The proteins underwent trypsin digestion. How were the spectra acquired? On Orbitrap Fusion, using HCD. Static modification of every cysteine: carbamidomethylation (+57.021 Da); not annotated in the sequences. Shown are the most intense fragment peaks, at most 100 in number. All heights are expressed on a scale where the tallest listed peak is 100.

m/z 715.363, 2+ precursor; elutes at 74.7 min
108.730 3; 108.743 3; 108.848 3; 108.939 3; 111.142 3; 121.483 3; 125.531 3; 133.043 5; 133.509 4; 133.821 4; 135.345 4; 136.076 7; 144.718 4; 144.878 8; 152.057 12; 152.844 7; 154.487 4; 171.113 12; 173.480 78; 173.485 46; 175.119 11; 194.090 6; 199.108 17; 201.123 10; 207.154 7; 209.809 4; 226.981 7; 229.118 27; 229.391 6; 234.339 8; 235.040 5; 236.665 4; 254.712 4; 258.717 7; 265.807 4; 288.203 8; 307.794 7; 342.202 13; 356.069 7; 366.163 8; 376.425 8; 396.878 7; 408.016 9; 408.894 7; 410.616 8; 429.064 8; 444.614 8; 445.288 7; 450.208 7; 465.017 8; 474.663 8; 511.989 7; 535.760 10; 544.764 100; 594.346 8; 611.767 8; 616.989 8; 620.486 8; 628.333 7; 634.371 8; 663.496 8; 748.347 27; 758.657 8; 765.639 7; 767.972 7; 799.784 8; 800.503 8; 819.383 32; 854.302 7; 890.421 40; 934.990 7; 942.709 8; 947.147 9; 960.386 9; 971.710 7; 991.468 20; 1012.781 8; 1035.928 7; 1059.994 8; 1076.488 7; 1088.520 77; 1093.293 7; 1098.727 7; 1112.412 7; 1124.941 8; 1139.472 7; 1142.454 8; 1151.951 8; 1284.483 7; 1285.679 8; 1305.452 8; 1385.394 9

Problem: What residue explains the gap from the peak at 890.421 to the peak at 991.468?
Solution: Taking the difference yields 101.047, in agreement with threonine (T), residue mass 101.048.

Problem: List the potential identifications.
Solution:
1) IDIPTAASEDELR, probability 0.99

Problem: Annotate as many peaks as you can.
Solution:
ion	m/z
y1	175.119
a2	201.123
b2	229.118
y2	288.203
b3	342.202
y6-NH3++	366.163
y10-H2O++	535.760
y10++	544.764
y6	748.347
y7	819.383
y8	890.421
y9	991.468
y10	1088.520